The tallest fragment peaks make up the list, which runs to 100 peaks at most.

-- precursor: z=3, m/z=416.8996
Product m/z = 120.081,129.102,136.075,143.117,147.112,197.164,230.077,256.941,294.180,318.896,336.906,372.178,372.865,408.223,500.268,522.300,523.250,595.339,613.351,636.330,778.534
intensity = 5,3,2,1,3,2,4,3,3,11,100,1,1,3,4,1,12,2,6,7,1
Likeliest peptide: KLEELIDNFK [near certain]
Modified residues: none
Formula: C57H93N13O18
Explained intensity: 28%
Bond coverage: 6 of 9
Measured neutral mass: 1247.677 Da
Interpreted peaks: 523.250 -> y4; 636.330 -> y5; 613.351 -> b5; 120.081 -> imm. F; 500.268 -> b4; 129.102 -> y1-H2O; 294.180 -> y2; 408.223 -> y3; 147.112 -> y1; 595.339 -> b5-H2O; 372.178 -> LEE internal

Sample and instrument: The sample originates from Paramecium tetraurelia. Cleaved with trypsin. Source instrument: timsTOF Pro 2.